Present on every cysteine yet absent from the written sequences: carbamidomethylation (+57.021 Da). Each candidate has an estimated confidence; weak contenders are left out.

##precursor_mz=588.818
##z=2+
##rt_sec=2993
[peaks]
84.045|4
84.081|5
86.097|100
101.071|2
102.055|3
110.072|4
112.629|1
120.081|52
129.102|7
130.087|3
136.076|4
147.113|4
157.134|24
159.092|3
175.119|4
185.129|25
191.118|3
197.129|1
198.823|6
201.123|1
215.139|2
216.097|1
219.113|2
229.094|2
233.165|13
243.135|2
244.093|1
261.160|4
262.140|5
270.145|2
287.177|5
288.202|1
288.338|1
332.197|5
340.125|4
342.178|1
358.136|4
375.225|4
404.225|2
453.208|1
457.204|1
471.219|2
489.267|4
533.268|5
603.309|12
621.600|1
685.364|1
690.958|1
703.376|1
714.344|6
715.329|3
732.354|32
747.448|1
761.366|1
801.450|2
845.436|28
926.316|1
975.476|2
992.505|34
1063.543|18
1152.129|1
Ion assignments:
| m/z | ion |
|---|---|
| 147.113 | y1 |
| 262.140 | y2 |
| 375.225 | y3 |
| 489.267 | y4 |
| 603.309 | y5 |
| 732.354 | y6 |
| 845.436 | y7 |
| 992.505 | y8 |
| 1063.543 | y9 |
| 185.129 | b2 |
| 332.197 | b3 |
| 129.102 | y1-H2O |
| 130.087 | y1-NH3 |
| 714.344 | y6-H2O |
| 715.329 | y6-NH3 |
| 975.476 | y8-NH3 |
| 157.134 | a2 |
| 191.118 | AF-CO internal |
| 215.139 | LE-CO internal |
| 216.097 | EN-CO internal |
| 219.113 | AF internal |
| 229.094 | NN internal |
| 233.165 | FL-CO internal |
| 243.135 | LE internal |
| 244.093 | EN internal |
| 261.160 | FL internal |
| 340.125 | ENN-H2O internal |
| 342.178 | NNL internal |
| 358.136 | ENN internal |
| 457.204 | NNLD internal |
| 471.219 | LENN internal |
| 84.045 | imm E-H2O |
| 84.081 | imm K-NH3 |
| 86.097 | imm L/I |
| 102.055 | imm E |
| 120.081 | imm F |
Putative peptide: IAFLENNLDK 0.99
Formula: C53H85N13O17; Monoisotopic mass: 1175.6186 Da; Backbone bonds with an ion: 9 of 9; From protein: Kinesin heavy chain (A0A3Q0KBF8); Residues: 913-922; Organism: Schistosoma mansoni

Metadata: Species: Schistosoma mansoni. Conditions of this sample: material: esophageal fragment; time: adult, 45 days after mouse infection. The sample was digested using trypsin.